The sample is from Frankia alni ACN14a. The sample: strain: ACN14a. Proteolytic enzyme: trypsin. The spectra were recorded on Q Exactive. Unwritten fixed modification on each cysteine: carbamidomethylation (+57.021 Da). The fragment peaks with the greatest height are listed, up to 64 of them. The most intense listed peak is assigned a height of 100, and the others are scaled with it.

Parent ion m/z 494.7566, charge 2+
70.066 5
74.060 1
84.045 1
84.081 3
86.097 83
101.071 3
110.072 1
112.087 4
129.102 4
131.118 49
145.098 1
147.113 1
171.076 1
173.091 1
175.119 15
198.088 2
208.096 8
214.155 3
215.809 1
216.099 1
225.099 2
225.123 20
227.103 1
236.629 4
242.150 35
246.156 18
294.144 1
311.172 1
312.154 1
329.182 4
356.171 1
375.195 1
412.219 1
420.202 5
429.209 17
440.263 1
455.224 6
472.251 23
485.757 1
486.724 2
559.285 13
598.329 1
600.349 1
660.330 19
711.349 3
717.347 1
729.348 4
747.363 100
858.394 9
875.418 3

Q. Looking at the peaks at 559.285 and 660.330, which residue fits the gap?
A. A gap of 101.045 fits threonine (T), residue mass 101.048.

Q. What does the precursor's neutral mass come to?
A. Subtract 1.00728 from the m/z and multiply the result by 2: 987.499 Da.

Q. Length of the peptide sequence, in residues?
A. It contains 9 residues.

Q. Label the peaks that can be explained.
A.
y1 +R: 175.119
y2 +A: 246.156
y3 +E: 375.195
y4 +P: 472.251
y4²⁺: 236.629
y5 +S: 559.285
y6 +T: 660.330
y7 +S: 747.363
y8 +Q: 875.418
b2 +LQ: 242.150
b3 +S: 329.182
y4-NH3: 455.224
y7-H2O: 729.348
y8-NH3: 858.394
y8-H2O²⁺: 429.209
b2-NH3: 225.123
b3-H2O: 311.172
b3-NH3: 312.154
b4-H2O: 412.219
a2: 214.155
int. QS-H2O: 198.088
int. QS: 216.099
int. PE: 227.103
imm P: 70.066
imm T: 74.060
imm E-H2O: 84.045
imm L/I: 86.097
imm Q: 101.071
imm R-NH3: 112.087

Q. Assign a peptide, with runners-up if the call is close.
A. LQSTSPEAR
Match probability: 99%
Also possible: -

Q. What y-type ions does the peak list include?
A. y1, y2, y3, y4, y5, y6, y7 and y8.

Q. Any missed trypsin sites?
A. The peptide contains none.

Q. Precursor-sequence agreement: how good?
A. The calculated value is m/z 494.7565, and the resulting error is +0.1 ppm.

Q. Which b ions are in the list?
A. b2 and b3.